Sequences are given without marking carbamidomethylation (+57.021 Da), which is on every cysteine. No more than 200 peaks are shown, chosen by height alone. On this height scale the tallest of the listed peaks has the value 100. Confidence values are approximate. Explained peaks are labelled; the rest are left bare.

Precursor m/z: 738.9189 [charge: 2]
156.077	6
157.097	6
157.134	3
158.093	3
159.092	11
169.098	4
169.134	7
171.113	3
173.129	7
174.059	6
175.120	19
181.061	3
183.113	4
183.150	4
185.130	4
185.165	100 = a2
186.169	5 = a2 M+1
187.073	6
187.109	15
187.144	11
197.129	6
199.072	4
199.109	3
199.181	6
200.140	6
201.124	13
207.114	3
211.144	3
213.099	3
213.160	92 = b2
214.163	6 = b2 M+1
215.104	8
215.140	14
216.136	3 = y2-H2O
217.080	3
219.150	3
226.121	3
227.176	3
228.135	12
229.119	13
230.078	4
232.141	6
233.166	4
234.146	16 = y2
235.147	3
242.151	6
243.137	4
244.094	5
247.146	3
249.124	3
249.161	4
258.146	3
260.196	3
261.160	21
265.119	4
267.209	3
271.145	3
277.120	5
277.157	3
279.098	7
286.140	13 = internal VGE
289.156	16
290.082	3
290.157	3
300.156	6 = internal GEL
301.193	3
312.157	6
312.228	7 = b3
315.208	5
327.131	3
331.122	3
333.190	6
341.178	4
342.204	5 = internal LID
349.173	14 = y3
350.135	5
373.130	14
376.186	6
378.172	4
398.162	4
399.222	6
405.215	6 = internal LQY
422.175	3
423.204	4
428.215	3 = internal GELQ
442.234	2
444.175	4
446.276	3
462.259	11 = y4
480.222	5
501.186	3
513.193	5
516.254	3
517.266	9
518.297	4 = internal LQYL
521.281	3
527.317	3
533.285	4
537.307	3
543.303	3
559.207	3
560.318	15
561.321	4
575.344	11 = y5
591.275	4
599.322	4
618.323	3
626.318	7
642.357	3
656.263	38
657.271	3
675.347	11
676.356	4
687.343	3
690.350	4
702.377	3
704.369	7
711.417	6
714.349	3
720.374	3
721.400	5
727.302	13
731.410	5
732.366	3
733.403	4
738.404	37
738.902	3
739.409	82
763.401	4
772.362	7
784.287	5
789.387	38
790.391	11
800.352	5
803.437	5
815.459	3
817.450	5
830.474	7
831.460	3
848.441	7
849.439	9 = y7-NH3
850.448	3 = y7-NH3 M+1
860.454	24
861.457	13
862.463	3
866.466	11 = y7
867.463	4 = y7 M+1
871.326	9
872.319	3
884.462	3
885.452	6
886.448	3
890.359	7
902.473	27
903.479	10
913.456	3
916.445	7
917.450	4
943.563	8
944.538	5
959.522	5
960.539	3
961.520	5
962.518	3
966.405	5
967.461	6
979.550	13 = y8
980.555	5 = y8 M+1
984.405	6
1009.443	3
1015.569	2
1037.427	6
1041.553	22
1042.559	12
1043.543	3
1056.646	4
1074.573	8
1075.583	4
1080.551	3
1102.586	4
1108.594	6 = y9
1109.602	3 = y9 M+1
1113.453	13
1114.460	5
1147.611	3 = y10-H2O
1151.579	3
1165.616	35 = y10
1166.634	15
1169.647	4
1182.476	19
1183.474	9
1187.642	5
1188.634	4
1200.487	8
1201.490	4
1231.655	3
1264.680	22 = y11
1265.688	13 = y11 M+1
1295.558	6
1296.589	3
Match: VLVGELQYLIDSK
Estimated confidence: very strong
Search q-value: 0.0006; Protein: Sulfatase N-terminal domain-containing protein (A0A8R2C4Y6); Residues: 557-569; Neutral mass: 1475.823 Da; Order not shown by the fragments: V1-L2, Q7-Y8, S12-K13
Further peaks fit a co-eluting peptide: DVLNLVYDIKPELHINYR, 3+, precursor 738.74. Ions: y1 (175.120) | b2 (215.104) | b4 (442.234) | y6 (815.459) | b7 (817.450) | y8 (1041.553) | y9 (1169.647)

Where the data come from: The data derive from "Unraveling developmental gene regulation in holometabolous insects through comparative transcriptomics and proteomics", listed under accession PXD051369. Sampled organism(s): Bombyx mori. Experimental condition: material: whole animal; time: pupa, day 3 post-pupation; stage: pupa. Protease for the digest: trypsin. Acquisition: HCD on Orbitrap Exploris 480.